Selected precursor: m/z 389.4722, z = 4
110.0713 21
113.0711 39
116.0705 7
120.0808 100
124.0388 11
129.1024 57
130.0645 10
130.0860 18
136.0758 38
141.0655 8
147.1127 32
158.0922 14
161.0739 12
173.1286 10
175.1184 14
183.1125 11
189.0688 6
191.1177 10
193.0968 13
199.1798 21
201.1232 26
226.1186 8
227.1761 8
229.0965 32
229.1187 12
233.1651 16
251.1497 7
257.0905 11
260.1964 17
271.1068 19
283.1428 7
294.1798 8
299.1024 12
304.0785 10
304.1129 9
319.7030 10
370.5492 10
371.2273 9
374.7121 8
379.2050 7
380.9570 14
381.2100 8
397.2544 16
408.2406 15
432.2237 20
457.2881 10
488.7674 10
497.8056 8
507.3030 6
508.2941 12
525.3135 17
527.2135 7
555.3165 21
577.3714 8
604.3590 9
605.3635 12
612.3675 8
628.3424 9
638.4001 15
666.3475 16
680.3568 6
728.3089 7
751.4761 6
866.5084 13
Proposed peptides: {"NAFLDKDLLQHLK": "99%"}
Modifications: none
Theoretical neutral mass: 1553.8566 Da
Mass error: +2.0 ppm
Explained intensity: 42%
Bond coverage: 10 of 12
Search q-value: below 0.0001
Neutral mass: 1553.860 Da
Assignments: [(110.0713, "H immonium"), (120.0808, "F immonium"), (129.1024, "y1-H2O"), (130.0860, "y1-NH3"), (147.1127, "y1"), (158.0922, "a2"), (260.1964, "y2"), (319.7030, "y5 2+"), (370.5492, "y9 3+"), (397.2544, "y3"), (408.2406, "y10 3+"), (497.8056, "y8 2+"), (507.3030, "y4-H2O"), (508.2941, "y4-NH3"), (525.3135, "y4"), (555.3165, "y9 2+"), (638.4001, "y5"), (751.4761, "y6"), (866.5084, "y7")]

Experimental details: Sample organism: Maribacter sp. MAR_2009_72. Proteolytic enzyme: trypsin. Acquisition details: instrument Q Exactive HF, fragmentation HCD.